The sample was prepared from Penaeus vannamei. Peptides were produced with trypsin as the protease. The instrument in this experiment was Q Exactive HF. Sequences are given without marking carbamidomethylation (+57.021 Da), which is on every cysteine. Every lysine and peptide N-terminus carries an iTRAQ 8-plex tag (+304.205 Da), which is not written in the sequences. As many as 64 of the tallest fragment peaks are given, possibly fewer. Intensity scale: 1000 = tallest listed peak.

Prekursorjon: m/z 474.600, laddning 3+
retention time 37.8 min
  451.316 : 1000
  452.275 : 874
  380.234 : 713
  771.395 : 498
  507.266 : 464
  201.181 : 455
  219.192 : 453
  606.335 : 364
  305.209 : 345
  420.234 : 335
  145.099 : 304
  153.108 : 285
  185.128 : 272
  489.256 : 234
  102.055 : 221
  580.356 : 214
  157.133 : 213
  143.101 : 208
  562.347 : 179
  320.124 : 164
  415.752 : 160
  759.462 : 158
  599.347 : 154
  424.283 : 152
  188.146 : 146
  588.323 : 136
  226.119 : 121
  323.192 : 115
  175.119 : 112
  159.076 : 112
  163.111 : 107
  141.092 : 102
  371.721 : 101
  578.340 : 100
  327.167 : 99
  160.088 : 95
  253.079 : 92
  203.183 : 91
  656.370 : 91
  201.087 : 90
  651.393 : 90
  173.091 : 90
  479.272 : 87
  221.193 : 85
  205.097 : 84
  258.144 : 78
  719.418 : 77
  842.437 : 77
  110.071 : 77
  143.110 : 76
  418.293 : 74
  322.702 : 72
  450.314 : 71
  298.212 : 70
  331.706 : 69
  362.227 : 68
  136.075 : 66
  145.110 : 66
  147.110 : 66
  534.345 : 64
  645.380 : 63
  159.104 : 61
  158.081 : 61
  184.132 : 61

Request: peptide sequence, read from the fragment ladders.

Given a precursor m/z of 474.600 and a charge of 3+, the neutral mass equals 1420.778 Da.

The y ions, taken from the C-terminus, build up from water plus a proton (19.018):
y1 451.316: +432.298 = K(+304.21)
y2 580.356: +129.040 = E
y3 651.393: +71.037 = A
From the last y ion to the intact peptide (MH+): 770.39 = an unassigned stretch

We read the b series from the N-terminus, starting from a proton (1.007):
b1 452.275: +451.268 = F with the terminal +304.21
b2 599.347: +147.072 = F
b3 656.370: +57.023 = G
b4 771.395: +115.025 = D
b5 842.437: +71.042 = A
Going from the last b ion to the whole peptide (MH+ minus water): 561.34 = a gap that may be E + K(+304.21) (this step gives no order)

FFGDAEK is the matched peptide, and its calculated mass is 1420.781 Da.

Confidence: 0.99
Peaks accounted for: 451.316 -> y1, 580.356 -> y2, 651.393 -> y3, 452.275 -> b1, 599.347 -> b2, 656.370 -> b3, 771.395 -> b4, 842.437 -> b5, 562.347 -> y2-H2O, 424.283 -> a1, 320.124 -> internal FGD, 102.055 -> imm(E), 305.209 -> tag ion